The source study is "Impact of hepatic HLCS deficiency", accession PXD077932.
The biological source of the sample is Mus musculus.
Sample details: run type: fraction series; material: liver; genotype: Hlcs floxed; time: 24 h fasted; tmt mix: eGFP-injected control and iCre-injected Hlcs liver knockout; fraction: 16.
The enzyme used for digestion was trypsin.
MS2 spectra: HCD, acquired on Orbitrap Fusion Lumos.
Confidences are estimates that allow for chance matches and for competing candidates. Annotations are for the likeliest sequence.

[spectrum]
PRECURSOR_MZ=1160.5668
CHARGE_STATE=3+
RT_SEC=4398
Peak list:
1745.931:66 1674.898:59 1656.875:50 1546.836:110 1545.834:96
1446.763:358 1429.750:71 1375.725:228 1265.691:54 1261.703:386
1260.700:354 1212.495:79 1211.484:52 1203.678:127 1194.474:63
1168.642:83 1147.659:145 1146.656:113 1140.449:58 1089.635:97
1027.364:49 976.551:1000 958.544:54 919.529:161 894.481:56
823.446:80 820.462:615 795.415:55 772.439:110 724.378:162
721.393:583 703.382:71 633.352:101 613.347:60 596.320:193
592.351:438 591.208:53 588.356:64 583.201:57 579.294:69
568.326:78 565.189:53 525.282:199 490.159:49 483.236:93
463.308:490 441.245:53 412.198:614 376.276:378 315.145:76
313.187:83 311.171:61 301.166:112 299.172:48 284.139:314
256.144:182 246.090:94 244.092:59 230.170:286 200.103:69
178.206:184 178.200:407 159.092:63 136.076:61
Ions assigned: Imm-Y = 136.076, Imm-W = 159.092, int. AQ = 200.103, whole tag = 230.170, int. NE = 244.092, b2 = 246.090, int. PW-28 = 256.144, int. PW = 284.139, int. AQV = 299.172, int. QLA = 313.187, int. WQ = 315.145, y1 = 376.276, int. PWQ = 412.198, int. QLAQ = 441.245, y2 = 463.308, int. APWQ = 483.236, b4 = 490.159, int. PWQL = 525.282, b5 = 591.208, y3 = 592.351, int. PWQLA = 596.320, y4-18 = 703.382, y4 = 721.393, int. PWQLAQ = 724.378, y5 = 820.462, y6 = 919.529, y7-18 = 958.544, y7 = 976.551, b9 = 1027.364, y8 = 1089.635, b10 = 1140.449, y9 = 1146.656, y9 13C = 1147.659, y10 = 1203.678, b11 = 1211.484, y11 = 1260.700, y11 13C = 1261.703, y12 = 1375.725, y13 = 1446.763, y14 = 1545.834, y14 13C = 1546.836, y15-17 = 1656.875
Assignment: MNEDTGTDYLAPWQLAQVADGGGIGVVEESK[TMT6plex]
Confidence: 0.99
Modified residues: a TMT 6/10/11-plex tag on K31
Elemental formula: C148[13C]4H236N37[15N]O53S
Precursor mass error: +0.6 ppm
Bonds covered: 20 of 30
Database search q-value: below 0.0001
From protein: Prostaglandin reductase 2 (Ptgr2, Q8VDQ1)
Residues: 56-86
Taxon: Mus musculus
Stretches of unproven order: M1-N2, E3-D4, G6-Y9, P12-Q17